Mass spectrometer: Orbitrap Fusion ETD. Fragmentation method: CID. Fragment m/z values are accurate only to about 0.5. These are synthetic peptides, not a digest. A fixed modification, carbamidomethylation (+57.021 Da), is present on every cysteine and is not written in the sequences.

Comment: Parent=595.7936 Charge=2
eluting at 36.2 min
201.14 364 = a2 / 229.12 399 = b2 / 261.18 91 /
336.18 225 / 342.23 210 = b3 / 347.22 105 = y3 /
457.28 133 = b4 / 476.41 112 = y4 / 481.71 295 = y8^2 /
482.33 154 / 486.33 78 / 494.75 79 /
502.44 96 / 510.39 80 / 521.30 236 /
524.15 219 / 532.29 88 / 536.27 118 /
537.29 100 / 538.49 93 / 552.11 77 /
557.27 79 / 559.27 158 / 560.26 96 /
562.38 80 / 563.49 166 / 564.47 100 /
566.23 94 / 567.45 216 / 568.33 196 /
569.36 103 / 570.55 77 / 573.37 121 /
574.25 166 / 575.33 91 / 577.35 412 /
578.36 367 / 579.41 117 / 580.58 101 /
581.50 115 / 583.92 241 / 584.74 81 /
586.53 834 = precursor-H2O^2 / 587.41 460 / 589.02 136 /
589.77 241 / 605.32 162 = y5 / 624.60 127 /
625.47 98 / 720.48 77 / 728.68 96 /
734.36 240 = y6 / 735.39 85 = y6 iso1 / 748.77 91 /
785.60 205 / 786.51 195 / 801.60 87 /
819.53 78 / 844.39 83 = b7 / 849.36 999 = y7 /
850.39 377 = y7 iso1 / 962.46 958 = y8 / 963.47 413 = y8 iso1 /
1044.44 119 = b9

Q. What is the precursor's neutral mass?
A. A neutral mass of 1189.573 Da follows from (m/z − 1.00728) × 2.

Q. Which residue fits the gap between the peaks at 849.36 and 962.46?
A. Gap 113.10: leucine or isoleucine (L/I), residue mass 113.08.

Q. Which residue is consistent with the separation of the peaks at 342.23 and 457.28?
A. Between the peaks lies a gap of 115.05, matching aspartate (D), for which the residue mass is 115.03.

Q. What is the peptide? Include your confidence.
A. DLLDEEESLK
Confidence: 99%
Runners-up: none close

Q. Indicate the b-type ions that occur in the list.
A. b2, b3, b4, b7 and b9.

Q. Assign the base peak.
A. Assignment for m/z 849.36: y7, i.e. the last 7 residues (DEEESLK), charge 1+.

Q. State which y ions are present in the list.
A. y3, y4, y5, y6, y7 and y8.

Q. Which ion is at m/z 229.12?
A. That's b2 at m/z 229.12, in other words the first 2 residues (DL), charge 1+.